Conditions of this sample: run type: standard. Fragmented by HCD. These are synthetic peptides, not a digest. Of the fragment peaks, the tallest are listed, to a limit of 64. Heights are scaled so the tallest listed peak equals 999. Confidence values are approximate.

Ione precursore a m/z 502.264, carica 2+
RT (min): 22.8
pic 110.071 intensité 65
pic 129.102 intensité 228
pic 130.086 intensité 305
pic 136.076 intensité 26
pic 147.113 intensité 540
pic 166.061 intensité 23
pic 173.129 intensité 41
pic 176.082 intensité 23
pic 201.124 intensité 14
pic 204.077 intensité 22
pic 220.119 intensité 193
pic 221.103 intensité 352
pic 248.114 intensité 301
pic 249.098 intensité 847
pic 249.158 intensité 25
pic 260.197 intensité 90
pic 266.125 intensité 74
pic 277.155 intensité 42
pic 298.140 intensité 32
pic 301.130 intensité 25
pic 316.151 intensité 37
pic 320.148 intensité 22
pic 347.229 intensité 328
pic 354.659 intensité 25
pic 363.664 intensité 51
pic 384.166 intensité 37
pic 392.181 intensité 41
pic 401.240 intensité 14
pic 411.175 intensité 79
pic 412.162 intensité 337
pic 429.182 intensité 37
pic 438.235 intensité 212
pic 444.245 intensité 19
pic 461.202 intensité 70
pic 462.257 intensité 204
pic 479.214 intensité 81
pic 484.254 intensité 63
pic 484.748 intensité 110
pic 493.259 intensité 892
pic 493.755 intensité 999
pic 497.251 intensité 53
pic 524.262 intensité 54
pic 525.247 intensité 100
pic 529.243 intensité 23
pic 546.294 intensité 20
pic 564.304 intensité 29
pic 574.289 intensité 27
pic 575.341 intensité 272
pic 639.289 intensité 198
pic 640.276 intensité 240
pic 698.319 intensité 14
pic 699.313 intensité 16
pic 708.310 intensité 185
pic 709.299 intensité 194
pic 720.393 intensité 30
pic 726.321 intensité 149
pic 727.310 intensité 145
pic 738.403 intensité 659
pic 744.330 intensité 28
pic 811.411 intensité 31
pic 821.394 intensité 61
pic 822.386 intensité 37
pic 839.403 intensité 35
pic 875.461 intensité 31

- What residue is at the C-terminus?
  It is lysine (K).

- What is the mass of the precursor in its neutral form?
  By the relation M = (m/z − 1.00728) × 2, M is 1002.513 Da.

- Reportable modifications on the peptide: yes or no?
  No, nothing to report.

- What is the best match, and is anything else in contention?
  QHYLDSIK
Conf.: 0.99

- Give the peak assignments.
  precursor-NH3 2+ = 493.755; precursor-H2O 2+ = 493.259; b2-NH3 = 249.098; y6 = 738.403; y1 = 147.113; b3-NH3 = 412.162; y3 = 347.229; y1-NH3 = 130.086; b2-H2O = 248.114; y5 = 575.341; b5-NH3 = 640.276; y1-H2O = 129.102; y7 2+ = 438.235; y4 = 462.257; b5-H2O = 639.289; b6-H2O = 726.321; b6-NH3 = 727.310; b4-NH3 = 525.247; y2 = 260.197; internal YLDS = 479.214; b3-H2O = 411.175; b2 = 266.125; H immonium = 110.071; b4-H2O = 524.262; b6-H2O 2+ = 363.664; internal YL = 277.155; internal YLD = 392.181; internal SI-CO = 173.129; internal LDS = 316.151; b7-H2O = 839.403; internal LDS-H2O = 298.140; y7 = 875.461; y6-H2O = 720.393; b6 = 744.330; Y immonium = 136.076; internal YL-CO = 249.158; internal HY = 301.130; internal HYLD = 529.243; b5-H2O 2+ = 320.148; y4-H2O = 444.245; internal SI = 201.124

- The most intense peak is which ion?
  The peak at m/z 493.755 comes from precursor-NH3 2+, that is, the whole peptide after loss of ammonia.